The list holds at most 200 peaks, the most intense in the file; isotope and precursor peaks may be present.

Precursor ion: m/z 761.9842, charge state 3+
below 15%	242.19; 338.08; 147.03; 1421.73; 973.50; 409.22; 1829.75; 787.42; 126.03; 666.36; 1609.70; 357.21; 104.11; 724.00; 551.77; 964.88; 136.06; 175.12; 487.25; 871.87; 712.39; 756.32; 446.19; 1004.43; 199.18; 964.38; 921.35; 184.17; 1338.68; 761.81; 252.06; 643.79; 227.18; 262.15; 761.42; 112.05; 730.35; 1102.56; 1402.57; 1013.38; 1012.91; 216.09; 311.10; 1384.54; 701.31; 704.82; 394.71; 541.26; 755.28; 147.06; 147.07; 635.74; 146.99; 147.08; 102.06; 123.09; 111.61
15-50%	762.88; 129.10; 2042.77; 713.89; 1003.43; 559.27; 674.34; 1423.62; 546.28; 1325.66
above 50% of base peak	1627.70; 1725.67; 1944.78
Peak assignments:
175.12 → y1
262.15 → y2
409.22 → y3
546.28 → y4
674.34 → y5
787.42 → y6
487.25 → y8++
551.77 → y9++
1384.54 → y11
1725.67 → y14
2042.77 → y17
242.19 → b2
357.21 → b3
559.27 → b5
643.79 → y11-H3PO4++
701.31 → y12-H3PO4++
1627.70 → y14-H3PO4
871.87 → y15-H3PO4++
1829.75 → y16-H3PO4
1944.78 → y17-H3PO4
1013.38 → y17-NH3++
541.26 → b5-H2O
446.19 → KDSD internal
102.06 → Imm-E
Sequences that fit:
* IKDSDPEDS(+79.97)DEGEIQHFSR [99%]
Chemical formula: C91H139N26O41P
Calculated monoisotopic mass: 2282.9329 Da
Error: -0.9 ppm
Intensity explained: 53%
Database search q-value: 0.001
Precursor neutral mass: 2282.931 Da
Residues the ladder does not order: I1-K2, S4-D5, P6-D8, S9-D10, G12-E13

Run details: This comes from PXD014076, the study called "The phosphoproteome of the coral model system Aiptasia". Sample species: Exaiptasia diaphana. Phosphoproteomics of the sea anemone Aiptasia comparing aposymbiotic (symbiont-free) and symbiotic anemones. Peptides were produced with trypsin as the protease. Fragments with a clear isotope pattern were recalculated as singly charged ions.